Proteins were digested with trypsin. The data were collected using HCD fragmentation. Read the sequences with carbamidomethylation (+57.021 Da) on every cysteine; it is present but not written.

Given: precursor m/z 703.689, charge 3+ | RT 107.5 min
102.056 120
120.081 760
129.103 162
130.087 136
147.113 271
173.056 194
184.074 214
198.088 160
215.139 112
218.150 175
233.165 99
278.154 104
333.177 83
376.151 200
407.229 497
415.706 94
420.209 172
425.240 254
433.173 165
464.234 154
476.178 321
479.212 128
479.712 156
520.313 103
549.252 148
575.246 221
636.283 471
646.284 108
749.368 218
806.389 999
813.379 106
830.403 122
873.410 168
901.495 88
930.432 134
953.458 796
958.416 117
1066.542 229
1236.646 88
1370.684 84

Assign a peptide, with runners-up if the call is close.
{"[Carbamyl]-GPYDVANLGLLFGLSESDAK": "almost certain"}

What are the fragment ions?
[(147.113, "y1"), (218.150, "y2"), (333.177, "y3"), (420.209, "y4"), (549.252, "y5"), (636.283, "y6"), (749.368, "y7"), (806.389, "y8"), (953.458, "y9"), (1066.542, "y10"), (1236.646, "y12"), (198.088, "b2"), (476.178, "b4"), (575.246, "b5"), (646.284, "b6"), (873.410, "b8"), (930.432, "b9"), (129.103, "y1-H2O"), (130.087, "y1-NH3"), (376.151, "internal-PYD"), (102.056, "immonium E"), (120.081, "immonium F")]

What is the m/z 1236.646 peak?
The peak at m/z 1236.646 is the ion y12, which here means the last 12 residues (GLLFGLSESDAK), charge 1+.